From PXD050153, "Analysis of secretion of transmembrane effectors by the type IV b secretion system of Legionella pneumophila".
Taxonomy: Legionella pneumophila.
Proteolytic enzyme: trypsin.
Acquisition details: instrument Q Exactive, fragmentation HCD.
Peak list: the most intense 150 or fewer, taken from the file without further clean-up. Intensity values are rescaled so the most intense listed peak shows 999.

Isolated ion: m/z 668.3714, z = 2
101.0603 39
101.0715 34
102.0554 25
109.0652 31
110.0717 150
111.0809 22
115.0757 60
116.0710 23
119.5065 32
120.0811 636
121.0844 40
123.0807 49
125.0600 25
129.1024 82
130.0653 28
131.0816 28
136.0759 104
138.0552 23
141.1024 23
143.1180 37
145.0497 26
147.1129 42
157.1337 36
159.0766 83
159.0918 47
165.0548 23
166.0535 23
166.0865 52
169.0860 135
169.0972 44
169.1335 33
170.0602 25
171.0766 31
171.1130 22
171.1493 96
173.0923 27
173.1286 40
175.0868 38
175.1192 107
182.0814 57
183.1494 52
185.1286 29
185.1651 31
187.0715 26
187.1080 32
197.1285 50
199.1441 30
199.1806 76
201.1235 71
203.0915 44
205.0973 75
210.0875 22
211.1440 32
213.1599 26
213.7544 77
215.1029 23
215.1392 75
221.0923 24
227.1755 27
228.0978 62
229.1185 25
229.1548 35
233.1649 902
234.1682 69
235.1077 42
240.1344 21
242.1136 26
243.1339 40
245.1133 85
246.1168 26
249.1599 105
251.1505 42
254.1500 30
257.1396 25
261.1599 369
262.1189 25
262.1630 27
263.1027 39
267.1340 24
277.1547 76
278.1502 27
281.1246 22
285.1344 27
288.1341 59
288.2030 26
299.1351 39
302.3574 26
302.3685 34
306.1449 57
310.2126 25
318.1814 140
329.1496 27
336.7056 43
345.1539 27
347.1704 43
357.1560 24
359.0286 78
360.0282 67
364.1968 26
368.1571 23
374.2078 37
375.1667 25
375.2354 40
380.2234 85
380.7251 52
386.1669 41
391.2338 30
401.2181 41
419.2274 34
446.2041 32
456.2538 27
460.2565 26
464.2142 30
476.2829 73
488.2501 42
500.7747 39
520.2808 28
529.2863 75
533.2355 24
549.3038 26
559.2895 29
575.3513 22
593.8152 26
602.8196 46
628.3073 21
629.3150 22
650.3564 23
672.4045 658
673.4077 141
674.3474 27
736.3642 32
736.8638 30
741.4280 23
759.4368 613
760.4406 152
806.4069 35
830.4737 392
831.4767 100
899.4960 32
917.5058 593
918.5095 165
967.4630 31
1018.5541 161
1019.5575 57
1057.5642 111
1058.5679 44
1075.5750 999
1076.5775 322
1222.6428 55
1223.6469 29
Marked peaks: y1 +R at 175.12 | y2 +L at 288.20 | y3 +S at 375.24 | y4 +T at 476.28 | y5 +V at 575.35 | y6 +P at 672.40 | y6++ at 336.71 | y7 +S at 759.44 | y7++ at 380.22 | y8 +A at 830.47 | y9 +S at 917.51 | y10 +T at 1018.55 | y11 +G at 1075.58 | y12 +F at 1222.64 | b2 +LF at 261.16 | b3 +G at 318.18 | b4 +T at 419.23 | y7-H2O at 741.43 | y9-H2O at 899.50 | y10-H2O++ at 500.77 | y11-H2O at 1057.56 | y11-H2O++ at 529.29 | y12-H2O++ at 602.82 | b4-H2O at 401.22 | b5-H2O at 488.25 | b6-H2O at 559.29 | a2 at 233.16 | a4 at 391.23 | internal-GT-CO at 131.08 | internal-GT at 159.08 | internal-PV-CO at 169.13 | internal-VT-CO at 173.13 | internal-PV at 197.13 | internal-VT at 201.12 | internal-FG at 205.10 | internal-FGT-H2O at 288.13 | internal-FGT at 306.14 | imm(F) at 120.08 | imm(F) M+1 at 121.08 | a2 M+1 at 234.17 | b2 M+1 at 262.16 | y7++ M+1 at 380.73 | y6 M+1 at 673.41 | y7 M+1 at 760.44 | y8 M+1 at 831.48 | y9 M+1 at 918.51 | y10 M+1 at 1019.56 | y11-H2O M+1 at 1058.57 | y11 M+1 at 1076.58 | y12 M+1 at 1223.65
Leading candidate: LFGTSASPVTSLR
Posterior probability: 0.99
Also possible: -
Mods: none; Error: +6.6 ppm; Share of listed intensity explained: 67%; Bond coverage: 12 of 12; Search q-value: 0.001; Observed mass: 1334.728 Da; Stretches of unproven order: none